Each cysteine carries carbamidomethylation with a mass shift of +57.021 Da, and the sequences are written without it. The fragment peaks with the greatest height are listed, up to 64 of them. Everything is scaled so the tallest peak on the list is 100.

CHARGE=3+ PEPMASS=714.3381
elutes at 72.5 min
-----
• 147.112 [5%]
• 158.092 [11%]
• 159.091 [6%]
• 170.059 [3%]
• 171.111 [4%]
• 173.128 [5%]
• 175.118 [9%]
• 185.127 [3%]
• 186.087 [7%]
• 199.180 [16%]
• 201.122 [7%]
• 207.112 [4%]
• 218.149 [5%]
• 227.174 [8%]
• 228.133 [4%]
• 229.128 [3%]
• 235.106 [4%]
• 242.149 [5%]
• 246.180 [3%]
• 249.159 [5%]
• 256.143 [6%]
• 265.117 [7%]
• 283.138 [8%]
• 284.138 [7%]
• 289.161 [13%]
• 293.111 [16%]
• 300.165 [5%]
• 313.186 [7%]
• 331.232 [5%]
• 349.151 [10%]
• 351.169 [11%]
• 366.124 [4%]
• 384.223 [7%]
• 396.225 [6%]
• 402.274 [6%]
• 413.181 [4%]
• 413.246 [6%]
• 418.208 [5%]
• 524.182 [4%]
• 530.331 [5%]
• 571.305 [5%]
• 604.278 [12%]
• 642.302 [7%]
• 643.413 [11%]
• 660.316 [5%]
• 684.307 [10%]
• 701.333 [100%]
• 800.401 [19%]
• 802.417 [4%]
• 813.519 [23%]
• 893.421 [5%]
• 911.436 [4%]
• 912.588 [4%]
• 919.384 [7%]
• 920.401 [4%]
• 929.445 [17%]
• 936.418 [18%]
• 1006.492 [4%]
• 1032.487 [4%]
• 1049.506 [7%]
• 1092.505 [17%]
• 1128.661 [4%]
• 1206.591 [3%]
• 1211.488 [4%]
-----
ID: K[Carbamyl]QLCSFEIYEVPWENR (0.45); [Carbamyl]-KQLCSFEIYEVPWENR (0.45)
The peaks do not settle the modification site.
From protein: Cystatin-SN (CST1, P01037); Residues: 115-130
What each peak is for the first candidate:
y5 701.333
y6 800.401
b7 936.418
y7 929.445
y8 1092.505
internal YE 293.111
y2 289.161
y4 604.278
y5^2+ 351.169
y1-17 158.092
y5-17 684.307
y1 175.118
b2-17 283.138
internal YE-28 265.117
b8 1049.506
internal PW 284.138
b5-18 642.302
b7-17 919.384
internal PW-28 256.143
W immonium 159.091
b3-17 396.225
b3 413.246
b2 300.165
b5 660.316
internal QL 242.149
y3 418.208
internal PWE 413.181
y7-18 911.436
internal CSFE 524.182
internal SF-28 207.112
internal SF 235.106
b8-17 1032.487

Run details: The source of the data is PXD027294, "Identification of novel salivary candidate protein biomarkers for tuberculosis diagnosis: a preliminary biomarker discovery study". Derived from Homo sapiens. Sample conditions: material: saliva. Protein cleavage by trypsin. Instrument used: Q Exactive. Fragmentation used: HCD.